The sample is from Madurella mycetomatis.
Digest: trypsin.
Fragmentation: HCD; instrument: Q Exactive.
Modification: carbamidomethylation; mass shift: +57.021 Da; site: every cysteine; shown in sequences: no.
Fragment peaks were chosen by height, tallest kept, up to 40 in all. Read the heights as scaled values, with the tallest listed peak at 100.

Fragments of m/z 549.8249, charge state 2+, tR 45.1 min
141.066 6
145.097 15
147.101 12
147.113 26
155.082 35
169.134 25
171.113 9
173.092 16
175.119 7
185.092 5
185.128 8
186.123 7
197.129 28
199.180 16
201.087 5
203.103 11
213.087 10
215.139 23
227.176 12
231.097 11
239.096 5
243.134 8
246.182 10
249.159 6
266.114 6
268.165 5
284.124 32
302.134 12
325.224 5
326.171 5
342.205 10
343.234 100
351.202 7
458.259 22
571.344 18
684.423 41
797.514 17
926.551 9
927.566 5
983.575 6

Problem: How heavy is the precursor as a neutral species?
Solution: It comes to 1097.635 Da, via (m/z − 1.00728) × 2.

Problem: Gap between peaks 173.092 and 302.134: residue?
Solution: The two peaks differ by 129.042; this matches glutamate (E), residue mass 129.043.

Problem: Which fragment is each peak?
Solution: 147.113 = y1 +K; 246.182 = y2 +V; 343.234 = y3 +P; 458.259 = y4 +D; 571.344 = y5 +L; 684.423 = y6 +L; 797.514 = y7 +I; 926.551 = y8 +E; 173.092 = b2 +AT; 302.134 = b3 +E; 325.224 = y3-H2O; 155.082 = b2-H2O; 284.124 = b3-H2O; 145.097 = a2; 169.134 = int. PV-CO; 185.092 = int. DP-CO; 197.129 = int. PV; 199.180 = int. IL-CO; 203.103 = int. TE-CO; 213.087 = int. DP; 215.139 = int. EI-CO; 227.176 = int. IL; 231.097 = int. TE; 243.134 = int. EI; 326.171 = int. LDP; 342.205 = int. LLD

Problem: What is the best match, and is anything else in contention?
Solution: ATEILLDPVK
Reliability: 0.99

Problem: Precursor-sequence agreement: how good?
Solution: That is an error of +1.8 ppm, since the calculated m/z is 549.8239.

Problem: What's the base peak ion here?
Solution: The peak at m/z 343.234 is the ion y3, which here means the last 3 residues (PVK), charge 1+.

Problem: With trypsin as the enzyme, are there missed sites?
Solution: Count: 0.

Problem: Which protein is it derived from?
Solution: Zuotin (MMYC01_206854, A0A175VZQ4), residues 155 to 164.